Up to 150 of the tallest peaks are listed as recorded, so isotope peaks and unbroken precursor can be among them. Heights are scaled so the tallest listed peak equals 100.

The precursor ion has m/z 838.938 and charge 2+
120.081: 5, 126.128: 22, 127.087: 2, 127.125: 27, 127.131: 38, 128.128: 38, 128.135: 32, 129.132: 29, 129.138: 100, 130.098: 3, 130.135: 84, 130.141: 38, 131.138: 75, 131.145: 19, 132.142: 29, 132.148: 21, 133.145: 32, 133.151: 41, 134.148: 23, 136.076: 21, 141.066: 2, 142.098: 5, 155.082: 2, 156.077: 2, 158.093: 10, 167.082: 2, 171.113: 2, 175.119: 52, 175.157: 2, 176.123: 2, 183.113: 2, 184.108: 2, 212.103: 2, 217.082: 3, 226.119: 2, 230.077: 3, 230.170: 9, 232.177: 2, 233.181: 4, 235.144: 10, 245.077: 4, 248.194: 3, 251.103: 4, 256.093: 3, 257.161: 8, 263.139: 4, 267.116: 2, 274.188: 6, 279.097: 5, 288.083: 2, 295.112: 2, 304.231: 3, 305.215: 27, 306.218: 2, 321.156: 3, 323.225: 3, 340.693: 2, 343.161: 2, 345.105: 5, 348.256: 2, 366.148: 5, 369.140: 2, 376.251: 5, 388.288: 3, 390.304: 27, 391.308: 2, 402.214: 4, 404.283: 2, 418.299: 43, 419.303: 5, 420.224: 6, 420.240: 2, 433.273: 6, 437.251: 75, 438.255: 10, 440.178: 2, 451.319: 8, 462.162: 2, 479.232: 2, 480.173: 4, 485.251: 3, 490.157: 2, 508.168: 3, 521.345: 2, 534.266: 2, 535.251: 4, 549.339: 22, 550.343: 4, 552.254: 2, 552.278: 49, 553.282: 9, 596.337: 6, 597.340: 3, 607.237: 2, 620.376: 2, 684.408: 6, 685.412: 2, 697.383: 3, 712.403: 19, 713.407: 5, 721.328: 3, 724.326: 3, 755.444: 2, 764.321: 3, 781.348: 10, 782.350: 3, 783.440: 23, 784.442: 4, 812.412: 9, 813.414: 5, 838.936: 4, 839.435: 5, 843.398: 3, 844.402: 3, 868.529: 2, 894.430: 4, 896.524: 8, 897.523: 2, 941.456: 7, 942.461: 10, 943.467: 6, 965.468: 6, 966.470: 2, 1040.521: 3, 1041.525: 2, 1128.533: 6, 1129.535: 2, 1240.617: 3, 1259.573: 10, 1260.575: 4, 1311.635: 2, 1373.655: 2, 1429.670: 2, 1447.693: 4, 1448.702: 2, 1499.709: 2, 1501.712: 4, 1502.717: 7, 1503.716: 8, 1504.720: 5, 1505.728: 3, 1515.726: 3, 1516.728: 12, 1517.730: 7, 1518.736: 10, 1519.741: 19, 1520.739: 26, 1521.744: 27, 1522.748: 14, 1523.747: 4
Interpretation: [TMTpro]-LMYAIGGDDYVR
Reliability: 0.99
Lower-ranked matches: -
Mods: a TMTpro tag on the N-terminus | Explained intensity: 78% | Bond coverage: 10 of 11 | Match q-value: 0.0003 | Protein: Prenylcysteine oxidase 1 (Pcyox1, Q99ML5) | Protein positions: 182-193 | Organism: Rattus norvegicus | Residues whose order the peaks leave open: G7-D8
Peak annotations:
126.128 → reporter ion
127.125 → reporter ion
127.131 → reporter ion
128.128 → reporter ion
128.135 → reporter ion
129.132 → reporter ion
129.138 → reporter ion
130.135 → reporter ion
130.141 → reporter ion
131.138 → reporter ion
131.145 → reporter ion
132.142 → reporter ion
132.148 → reporter ion
133.145 → reporter ion
133.151 → reporter ion
134.148 → reporter ion
136.076 → Y immonium
158.093 → y1-NH3
171.113 → internal IG
175.119 → y1
176.123 → y1 isotope
230.077 → internal GGD
235.144 → internal YV-CO
251.103 → internal DY-CO
257.161 → y2-NH3
263.139 → internal YV
267.116 → internal MY-CO
274.188 → y2
279.097 → internal DY
288.083 → internal GDD
295.112 → internal MY
305.215 → cleaved tag
306.218 → cleaved tag isotope
343.161 → internal IGGD
345.105 → internal GGDD
366.148 → internal MYA
390.304 → a1
391.308 → a1 isotope
418.299 → b1
419.303 → b1 isotope
420.224 → y3-NH3
437.251 → y3
438.255 → y3 isotope
479.232 → internal MYAI
521.345 → a2
534.266 → y4-H2O
535.251 → y4-NH3
549.339 → b2
550.343 → b2 isotope
552.278 → y4
553.282 → y4 isotope
684.408 → a3
685.412 → a3 isotope
712.403 → b3
713.407 → b3 isotope
724.326 → y6
755.444 → a4
764.321 → y7-NH3
781.348 → y7
782.350 → y7 isotope
783.440 → b4
784.442 → b4 isotope
838.936 → prec++
839.435 → prec++ isotope
868.529 → a5
894.430 → y8
896.524 → b5
897.523 → b5 isotope
965.468 → y9
966.470 → y9 isotope
1128.533 → y10
1129.535 → y10 isotope
1240.617 → b9
1259.573 → y11
1260.575 → y11 isotope

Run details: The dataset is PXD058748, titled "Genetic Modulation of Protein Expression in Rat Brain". The sample comes from Rattus norvegicus. Recorded for this sample: material: whole brain. The enzyme used for digestion was trypsin. The peptide ions were fragmented by HCD; the mass spectrometer was Orbitrap Fusion.